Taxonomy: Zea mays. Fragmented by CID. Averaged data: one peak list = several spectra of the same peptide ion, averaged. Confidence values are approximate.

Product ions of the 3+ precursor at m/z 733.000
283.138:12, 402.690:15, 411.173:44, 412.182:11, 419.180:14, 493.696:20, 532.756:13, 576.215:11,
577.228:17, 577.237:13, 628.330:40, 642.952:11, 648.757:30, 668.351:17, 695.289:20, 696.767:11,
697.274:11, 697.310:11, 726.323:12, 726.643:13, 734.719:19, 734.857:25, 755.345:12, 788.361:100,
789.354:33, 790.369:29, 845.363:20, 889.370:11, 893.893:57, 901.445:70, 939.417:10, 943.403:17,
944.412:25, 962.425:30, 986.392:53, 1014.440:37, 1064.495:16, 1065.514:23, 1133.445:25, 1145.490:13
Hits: {"IC(cam)HPSEFDFYLC(cam)SHSGIK": "fairly confident"}
Elemental formula: C98H141N25O29S2
Bonds covered: 9 of 17
Residues whose order the peaks leave open: S5-D8, S13-K18
Marked peaks:
283.138:12 ?, 402.690:15 ?, 411.173:44 b3+, 412.182:11 b3+ isotope, 419.180:14 ?, 493.696:20 b8++, 532.756:13 y9++, 576.215:11 internal PSEFD,
577.228:17 ?, 577.237:13 b5-H2O+, 628.330:40 y6+, 642.952:11 ?, 648.757:30 b10++, 668.351:17 ?, 695.289:20 y17+++, 696.767:11 ?,
697.274:11 ?, 697.310:11 ?, 726.323:12 ?, 726.643:13 ?, 734.719:19 ?, 734.857:25 ?, 755.345:12 ?, 788.361:100 y7+,
789.354:33 y7+ isotope, 790.369:29 y7+ 2nd isotope, 845.363:20 y14++, 889.370:11 ?, 893.893:57 y15++, 901.445:70 y8+, 939.417:10 ?, 943.403:17 ?,
944.412:25 ?, 962.425:30 y16++, 986.392:53 b8+, 1014.440:37 ?, 1064.495:16 y9+, 1065.514:23 ?, 1133.445:25 b9+, 1145.490:13 ?